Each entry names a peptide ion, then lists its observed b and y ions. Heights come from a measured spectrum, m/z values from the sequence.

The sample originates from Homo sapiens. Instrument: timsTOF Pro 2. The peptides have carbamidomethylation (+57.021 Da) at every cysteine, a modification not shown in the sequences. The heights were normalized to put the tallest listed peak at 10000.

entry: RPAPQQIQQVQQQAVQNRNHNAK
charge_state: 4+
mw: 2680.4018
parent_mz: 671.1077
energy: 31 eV
mz: [254.161, 325.198, 332.193, 339.688, 370.202, 396.230, 422.251, 427.223, 460.259, 524.288, 550.310, 573.823, 576.305, 583.295, 637.852, 640.334, 678.368, 701.881, 704.364, 739.396, 768.393, 791.452, 801.429, 817.927, 853.439, 881.956, 919.511, 945.986, 981.497, 1002.528, 1047.569, 1080.566, 1130.586, 1146.638, 1151.603, 1274.696, 1279.661, 1407.720]
intensity: [2520, 3584, 2052, 5015, 1974, 3533, 2078, 234, 3792, 3975, 3220, 3118, 1844, 2649, 2467, 6338, 10000, 1948, 3818, 2208, 5664, 4338, 2260, 1974, 935, 6284, 2234, 2494, 2234, 3196, 831, 1688, 1663, 1013, 1923, 2208, 598, 623]
label: ["b(2)", "b(3)", "y(3)", "b(6)++", "y(6)++", "b(7)++", "b(4)", "y(7)++", "b(8)++", "b(9)++", "b(5)", "b(10)++", "y(10)++", "y(5)", "b(11)++", "y(11)++", "b(6)", "b(12)++", "y(12)++", "y(6)", "y(13)++", "b(7)", "b(14)++", "y(14)++", "y(7)", "y(15)++", "b(8)", "y(16)++", "y(8)", "y(17)++", "b(9)", "y(9)", "y(19)++", "b(10)", "y(10)", "b(11)", "y(11)", "y(12)"]

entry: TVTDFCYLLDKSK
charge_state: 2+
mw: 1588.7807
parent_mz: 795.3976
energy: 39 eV
mz: [234.145, 362.240, 417.198, 477.267, 564.266, 590.351, 703.435, 724.297, 866.498, 887.360, 1000.444, 1026.529, 1113.529, 1173.597, 1228.555, 1288.624, 1356.650, 1389.672, 1443.682, 1488.740]
intensity: [5234, 10000, 7266, 7969, 6328, 6406, 4609, 3672, 5312, 7422, 6953, 6328, 9062, 4609, 5000, 6328, 1953, 4922, 2734, 4219]
label: ["y(2)", "y(3)", "b(4)", "y(4)", "b(5)", "y(5)", "y(6)", "b(6)", "y(7)", "b(7)", "b(8)", "y(8)", "b(9)", "y(9)", "b(10)", "y(10)", "b(11)", "y(11)", "b(12)", "y(12)"]

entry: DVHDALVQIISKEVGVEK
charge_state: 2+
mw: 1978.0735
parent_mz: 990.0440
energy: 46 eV
mz: [352.162, 432.245, 531.314, 538.226, 651.310, 750.378, 875.483, 878.437, 988.567, 991.521, 1101.651, 1104.605, 1191.637, 1229.710, 1319.732, 1328.778]
intensity: [8843, 10000, 3801, 6445, 7852, 4629, 4214, 4792, 3635, 6362, 6362, 1818, 5039, 4958, 6362, 4875]
label: ["b(3)", "y(4)", "y(5)", "b(5)", "b(6)", "b(7)", "y(8)", "b(8)", "y(9)", "b(9)", "y(10)", "b(10)", "b(11)", "y(11)", "b(12)", "y(12)"]

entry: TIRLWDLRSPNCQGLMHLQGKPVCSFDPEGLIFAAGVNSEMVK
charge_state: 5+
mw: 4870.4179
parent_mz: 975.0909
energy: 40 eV
mz: [449.761, 503.255, 506.264, 576.790, 633.332, 707.339, 785.430, 806.408, 820.920, 831.432, 863.429, 934.466, 971.493, 1005.503, 1152.572, 1248.119, 1265.656, 1435.761]
intensity: [10000, 9414, 4094, 3684, 8188, 4678, 4385, 4329, 5674, 4270, 6255, 8423, 7075, 3625, 3450, 3743, 7603, 2573]
label: ["b(7)++", "y(10)++", "y(4)", "y(11)++", "y(12)++", "y(6)", "b(6)", "y(7)", "b(13)++", "y(16)++", "y(8)", "y(9)", "b(16)++", "y(10)", "y(11)", "y(23)++", "y(12)", "y(14)"]

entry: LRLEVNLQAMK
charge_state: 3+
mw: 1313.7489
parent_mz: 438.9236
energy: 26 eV
mz: [270.192, 278.153, 349.190, 477.249, 512.319, 519.309, 590.333, 601.340, 611.388, 704.376, 725.430, 803.444, 838.515]
intensity: [4788, 3838, 2607, 2986, 10000, 2369, 6494, 5166, 5073, 2939, 2607, 2465, 6113]
label: ["b(2)", "y(2)", "y(3)", "y(4)", "b(4)", "b(9)++", "y(5)", "y(10)++", "b(5)", "y(6)", "b(6)", "y(7)", "b(7)"]

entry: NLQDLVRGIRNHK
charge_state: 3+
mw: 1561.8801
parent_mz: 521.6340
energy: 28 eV
mz: [356.193, 398.215, 471.220, 546.841, 604.355, 668.384, 708.895, 724.421, 724.926]
intensity: [3154, 833, 1875, 2322, 6309, 10000, 4077, 2380, 3809]
label: ["b(3)", "y(3)", "b(4)", "y(9)++", "y(10)++", "y(11)++", "b(12)++", "y(6)", "y(12)++"]

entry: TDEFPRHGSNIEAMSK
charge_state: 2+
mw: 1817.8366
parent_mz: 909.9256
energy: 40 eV
mz: [234.145, 436.222, 883.406, 936.445, 1073.504, 1383.629]
intensity: [10000, 8477, 5142, 5713, 4094, 8760]
label: ["y(2)", "y(4)", "b(7)", "y(9)", "y(10)", "b(12)"]

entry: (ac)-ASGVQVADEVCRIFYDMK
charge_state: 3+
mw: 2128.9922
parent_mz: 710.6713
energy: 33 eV
mz: [258.108, 278.153, 357.177, 393.180, 485.235, 486.752, 556.244, 566.768, 584.304, 616.302, 655.341, 680.823, 703.312, 714.351, 738.336, 773.855, 816.396, 823.389, 887.419, 936.953, 965.464, 1008.979, 1132.528, 1360.639, 1546.703]
intensity: [5269, 3696, 3953, 1720, 1371, 2849, 1545, 2017, 1102, 1304, 739, 2111, 2568, 1263, 2393, 8857, 188, 3467, 10000, 2285, 1263, 3064, 739, 1062, 873]
label: ["b(3)", "y(2)", "b(4)", "y(3)", "b(5)", "y(7)++", "y(4)", "y(8)++", "b(6)", "y(9)++", "b(7)", "y(10)++", "y(5)", "b(13)++", "y(11)++", "y(12)++", "y(6)", "y(13)++", "y(14)++", "y(15)++", "y(16)++", "y(17)++", "y(8)", "y(10)", "y(12)"]